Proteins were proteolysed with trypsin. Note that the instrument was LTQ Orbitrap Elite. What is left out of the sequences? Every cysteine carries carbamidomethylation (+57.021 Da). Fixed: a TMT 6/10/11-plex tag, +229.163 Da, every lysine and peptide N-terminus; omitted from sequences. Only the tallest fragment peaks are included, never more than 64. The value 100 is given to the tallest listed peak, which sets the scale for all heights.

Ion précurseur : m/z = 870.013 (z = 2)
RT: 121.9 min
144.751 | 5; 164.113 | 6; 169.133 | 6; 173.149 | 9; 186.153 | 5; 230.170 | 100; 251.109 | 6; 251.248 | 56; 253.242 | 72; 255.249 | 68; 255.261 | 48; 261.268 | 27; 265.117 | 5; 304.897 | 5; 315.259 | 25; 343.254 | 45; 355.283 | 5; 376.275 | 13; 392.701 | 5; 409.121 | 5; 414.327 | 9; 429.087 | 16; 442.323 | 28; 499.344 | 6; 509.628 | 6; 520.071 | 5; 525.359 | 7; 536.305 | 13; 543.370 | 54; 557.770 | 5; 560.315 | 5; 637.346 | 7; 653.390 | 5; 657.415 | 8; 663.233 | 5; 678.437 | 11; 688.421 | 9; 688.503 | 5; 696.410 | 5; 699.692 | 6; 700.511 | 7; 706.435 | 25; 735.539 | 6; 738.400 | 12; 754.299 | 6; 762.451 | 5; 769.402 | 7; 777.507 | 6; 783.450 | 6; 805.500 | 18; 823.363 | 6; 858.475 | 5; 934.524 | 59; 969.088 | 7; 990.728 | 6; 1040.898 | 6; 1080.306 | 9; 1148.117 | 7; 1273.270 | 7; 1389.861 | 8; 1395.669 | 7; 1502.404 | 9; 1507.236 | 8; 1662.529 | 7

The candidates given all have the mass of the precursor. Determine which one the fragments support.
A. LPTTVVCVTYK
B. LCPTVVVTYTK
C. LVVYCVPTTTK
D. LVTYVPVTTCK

Answer: D, LVTYVPVTTCK. The matched b and y ions number 2 for A, 2 for B, 3 for C and 10 for D.

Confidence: secure
Explained peaks:
- whole tag, 230.170
- a1, 315.259
- b1, 343.254
- y1, 376.275
- a2, 414.327
- b2, 442.323
- b3-H2O, 525.359
- y2, 536.305
- b3, 543.370
- y3, 637.346
- a4, 678.437
- b4-H2O, 688.421
- b4, 706.435
- y4, 738.400
- a5, 777.507
- b5, 805.500
- y6, 934.524